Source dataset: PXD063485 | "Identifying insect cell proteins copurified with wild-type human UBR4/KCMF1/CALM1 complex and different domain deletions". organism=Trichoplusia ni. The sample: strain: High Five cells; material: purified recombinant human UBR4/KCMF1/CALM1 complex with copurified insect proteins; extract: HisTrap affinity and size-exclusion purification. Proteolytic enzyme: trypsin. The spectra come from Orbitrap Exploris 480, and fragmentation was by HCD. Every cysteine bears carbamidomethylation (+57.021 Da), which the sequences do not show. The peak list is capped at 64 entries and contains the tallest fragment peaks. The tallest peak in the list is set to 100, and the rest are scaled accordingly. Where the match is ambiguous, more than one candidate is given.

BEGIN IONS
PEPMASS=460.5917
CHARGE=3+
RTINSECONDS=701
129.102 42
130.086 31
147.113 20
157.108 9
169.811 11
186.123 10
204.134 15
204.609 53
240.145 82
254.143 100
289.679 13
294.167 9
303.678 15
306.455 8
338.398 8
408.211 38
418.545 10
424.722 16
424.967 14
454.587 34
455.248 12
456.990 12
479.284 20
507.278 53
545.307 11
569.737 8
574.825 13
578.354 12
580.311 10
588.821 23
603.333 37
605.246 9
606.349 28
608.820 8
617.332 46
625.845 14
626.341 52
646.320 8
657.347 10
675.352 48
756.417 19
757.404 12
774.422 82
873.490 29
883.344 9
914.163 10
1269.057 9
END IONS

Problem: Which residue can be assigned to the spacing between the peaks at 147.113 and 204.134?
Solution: The separation is 57.021, consistent with glycine (G) at residue mass 57.021.

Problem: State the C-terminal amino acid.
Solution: Lysine, symbol K.

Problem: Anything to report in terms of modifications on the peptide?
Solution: Modifications to report: none.

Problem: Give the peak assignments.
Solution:
ion	m/z
y1+ +K	147.113
y2+ +G	204.134
y7+	675.352
y8+ +V	774.422
y9+ +V	873.490
b2+ +RH	294.167
b3+ +N	408.211
b3++	204.609
b4+ +V	507.278
b4++	254.143
b5+ +V	606.349
b5++	303.678
b10++	545.307
b11++ +S	588.821
b12++ +G	617.332
y1-H2O+	129.102
y1-NH3+	130.086
y2-H2O+	186.123
y7-H2O+	657.347
y8-H2O+	756.417
y12-H2O++	603.333
b11-NH3++	580.311
b12-NH3++	608.820
a4+	479.284
a5+	578.354
precursor-H2O+++	454.587

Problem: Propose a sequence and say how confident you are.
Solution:
#1 RHNVVVGRNGSGK - 99%

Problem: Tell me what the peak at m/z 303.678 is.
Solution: m/z 303.678 corresponds to b5++, i.e. the first 5 residues (RHNVV), charge 2+.